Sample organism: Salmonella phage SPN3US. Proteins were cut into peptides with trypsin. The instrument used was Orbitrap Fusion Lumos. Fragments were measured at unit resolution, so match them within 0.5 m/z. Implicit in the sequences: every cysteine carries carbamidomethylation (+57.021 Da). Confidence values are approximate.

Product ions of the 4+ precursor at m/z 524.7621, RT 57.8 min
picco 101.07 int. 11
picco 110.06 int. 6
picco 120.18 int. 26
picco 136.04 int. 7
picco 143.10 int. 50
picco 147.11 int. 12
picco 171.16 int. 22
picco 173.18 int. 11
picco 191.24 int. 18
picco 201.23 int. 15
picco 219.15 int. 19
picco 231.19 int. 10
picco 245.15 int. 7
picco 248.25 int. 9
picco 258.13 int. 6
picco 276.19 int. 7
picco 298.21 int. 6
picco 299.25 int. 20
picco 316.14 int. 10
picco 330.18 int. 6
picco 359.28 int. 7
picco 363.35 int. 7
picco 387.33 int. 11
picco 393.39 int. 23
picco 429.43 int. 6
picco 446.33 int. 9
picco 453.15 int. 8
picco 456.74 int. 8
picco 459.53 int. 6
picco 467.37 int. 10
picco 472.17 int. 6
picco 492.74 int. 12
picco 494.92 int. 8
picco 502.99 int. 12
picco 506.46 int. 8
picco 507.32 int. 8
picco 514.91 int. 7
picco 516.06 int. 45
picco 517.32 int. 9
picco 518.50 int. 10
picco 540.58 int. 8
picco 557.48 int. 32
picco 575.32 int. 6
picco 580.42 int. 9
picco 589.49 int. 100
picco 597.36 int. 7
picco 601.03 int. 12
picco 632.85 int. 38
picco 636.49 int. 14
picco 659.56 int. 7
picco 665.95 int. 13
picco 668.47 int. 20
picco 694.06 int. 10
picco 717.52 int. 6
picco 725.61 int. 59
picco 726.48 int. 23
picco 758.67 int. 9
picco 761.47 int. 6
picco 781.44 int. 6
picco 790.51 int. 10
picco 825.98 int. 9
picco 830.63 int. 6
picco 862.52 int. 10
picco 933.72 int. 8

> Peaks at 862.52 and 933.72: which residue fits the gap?
The gap equals 71.20 and corresponds to alanine (A), which has a residue mass of 71.04.

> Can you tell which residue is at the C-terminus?
Lysine [K].

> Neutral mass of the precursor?
2095.019 Da; that is (m/z − 1.00728) times 4.

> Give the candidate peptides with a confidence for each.
#1 GLQFAEDASPM[+15.9949]AHPIRPDK (very strong, 99%)

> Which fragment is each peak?
147.11 = y1+; 359.28 = y3+; 725.61 = y6+; 363.35 = y6++; 862.52 = y7+; 933.72 = y8+; 467.37 = y8++; 589.49 = y10++; 393.39 = y10+++; 632.85 = y11++; 668.47 = y12++; 790.51 = y14++; 825.98 = y15++; 171.16 = b2+; 299.25 = b3+; 446.33 = b4+; 517.32 = b5+; 761.47 = b7+; 245.15 = y2-NH3+; 659.56 = y12-H2O++; 781.44 = y14-H2O++; 143.10 = a2+; 580.42 = y10-H2O++ or b16+++; 110.06 = imm(H); 120.18 = imm(F); 726.48 = y6+ M+1

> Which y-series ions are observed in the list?
y1, y3, y6, y7, y8, y10, y11, y12, y14 and y15.

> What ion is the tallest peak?
The signal at m/z 589.49 is annotated y10++: the last 10 residues (PMAHPIRPDK), charge 2+.

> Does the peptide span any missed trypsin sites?
None were missed.